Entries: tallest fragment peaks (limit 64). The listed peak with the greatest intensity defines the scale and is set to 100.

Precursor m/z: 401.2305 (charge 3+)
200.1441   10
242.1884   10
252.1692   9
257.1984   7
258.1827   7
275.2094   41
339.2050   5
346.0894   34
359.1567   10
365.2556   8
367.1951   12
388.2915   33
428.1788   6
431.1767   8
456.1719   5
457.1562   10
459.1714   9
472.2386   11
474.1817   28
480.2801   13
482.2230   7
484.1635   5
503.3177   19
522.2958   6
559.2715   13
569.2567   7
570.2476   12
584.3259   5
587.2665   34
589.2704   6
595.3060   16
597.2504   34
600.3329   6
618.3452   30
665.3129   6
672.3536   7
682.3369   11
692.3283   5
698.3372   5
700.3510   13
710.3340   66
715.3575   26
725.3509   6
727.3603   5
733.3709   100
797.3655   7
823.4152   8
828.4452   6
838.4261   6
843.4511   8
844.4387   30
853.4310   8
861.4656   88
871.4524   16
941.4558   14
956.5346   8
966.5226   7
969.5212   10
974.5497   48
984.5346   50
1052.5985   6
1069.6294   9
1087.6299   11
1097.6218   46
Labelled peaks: 275.2094 y2+ +KK, 388.2915 y3+ +I, 503.3177 y4+ +D, 618.3452 y5+ +D, 733.3709 y6+ +D, 861.4656 y7+ +K, 974.5497 y8+ +L, 1087.6299 y9+ +L, 257.1984 y2-H2O+, 258.1827 y2-NH3+, 600.3329 y5-H2O+, 715.3575 y6-H2O+, 843.4511 y7-H2O+, 844.4387 y7-NH3+, 956.5346 y8-H2O+, 1069.6294 y9-H2O+, 682.3369 b6-NH3+, 797.3655 b7-NH3+, 346.0894 internal DDD, 359.1567 internal KDD, 459.1714 internal DDDI, 472.2386 internal LKDD, 474.1817 internal KDDD
Matches:
1. NLLKDDDIKK (prob. 99%)
Elemental formula: C52H92N14O18 | Calculated monoisotopic mass: 1200.6714 Da | Precursor mass error: -1.4 ppm | Explained intensity: 52% | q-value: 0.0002 | Residues the ladder does not order: none

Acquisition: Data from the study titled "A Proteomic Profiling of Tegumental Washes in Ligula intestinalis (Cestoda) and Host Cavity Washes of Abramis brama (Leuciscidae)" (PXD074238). Sample details: extract: PBS wash with protease inhibitors. Proteolysis was carried out with trypsin. Instrument | timsTOF Pro.